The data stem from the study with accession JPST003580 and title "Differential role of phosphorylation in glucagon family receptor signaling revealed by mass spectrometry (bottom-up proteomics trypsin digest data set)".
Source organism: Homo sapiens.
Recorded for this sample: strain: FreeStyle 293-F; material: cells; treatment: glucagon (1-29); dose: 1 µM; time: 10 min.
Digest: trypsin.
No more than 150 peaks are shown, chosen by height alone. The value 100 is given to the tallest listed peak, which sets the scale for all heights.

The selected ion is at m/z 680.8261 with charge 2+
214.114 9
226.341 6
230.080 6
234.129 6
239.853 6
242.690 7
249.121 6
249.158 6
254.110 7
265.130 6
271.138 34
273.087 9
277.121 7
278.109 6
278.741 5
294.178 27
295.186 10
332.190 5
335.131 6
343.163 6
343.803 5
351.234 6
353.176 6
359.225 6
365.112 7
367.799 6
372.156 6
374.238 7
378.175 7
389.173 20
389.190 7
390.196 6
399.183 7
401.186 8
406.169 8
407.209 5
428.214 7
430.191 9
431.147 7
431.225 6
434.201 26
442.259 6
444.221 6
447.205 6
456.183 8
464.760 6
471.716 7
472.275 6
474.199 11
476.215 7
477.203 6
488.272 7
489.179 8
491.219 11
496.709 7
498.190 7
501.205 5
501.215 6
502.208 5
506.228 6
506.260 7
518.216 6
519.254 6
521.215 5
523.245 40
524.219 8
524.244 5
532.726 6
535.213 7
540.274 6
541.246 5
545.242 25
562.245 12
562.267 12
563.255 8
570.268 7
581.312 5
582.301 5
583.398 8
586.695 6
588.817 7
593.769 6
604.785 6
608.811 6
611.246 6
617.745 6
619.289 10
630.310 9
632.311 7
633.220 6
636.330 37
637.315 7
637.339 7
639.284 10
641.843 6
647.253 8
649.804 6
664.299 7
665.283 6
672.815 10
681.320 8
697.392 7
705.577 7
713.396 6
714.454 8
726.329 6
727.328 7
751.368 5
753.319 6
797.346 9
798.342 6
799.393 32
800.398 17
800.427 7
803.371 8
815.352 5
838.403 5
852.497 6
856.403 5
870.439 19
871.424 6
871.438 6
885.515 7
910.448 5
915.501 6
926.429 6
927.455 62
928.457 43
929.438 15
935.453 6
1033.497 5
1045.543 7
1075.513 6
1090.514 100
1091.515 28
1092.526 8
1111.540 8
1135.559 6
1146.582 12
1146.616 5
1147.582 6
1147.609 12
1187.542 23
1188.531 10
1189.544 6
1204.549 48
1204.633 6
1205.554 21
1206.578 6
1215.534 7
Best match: (cam)-VNYGAYINDFK, very likely
Formula: C63H89N15O19 | Monoisotopic mass: 1359.6459 Da | Error: -6.1 ppm | Matched intensity: 45% | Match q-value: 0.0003 | Protein's organism: Homo sapiens
Labelled peaks: 254.11 (b2-17); 271.14 (b2); 278.11 (int(NY)); 294.18 (y2); 335.13 (int(NYG)); 406.17 (int(NYGA)); 434.20 (b3); 474.20 (b4-17); 491.22 (b4); 506.23 (y4-17); 523.25 (y4); 524.24 (y4+i); 545.24 (b5-17); 562.27 (b5); 593.77 (y10-18(2+)); 636.33 (y5); 637.34 (y5+i); 799.39 (y6); 800.40 (y6+i); 838.40 (b7); 870.44 (y7); 871.44 (y7+i); 927.46 (y8); 928.46 (y8+i); 1090.51 (y9); 1091.52 (y9+i); 1092.53 (y9+2i); 1187.54 (y10-17); 1204.55 (y10); 1205.55 (y10+i)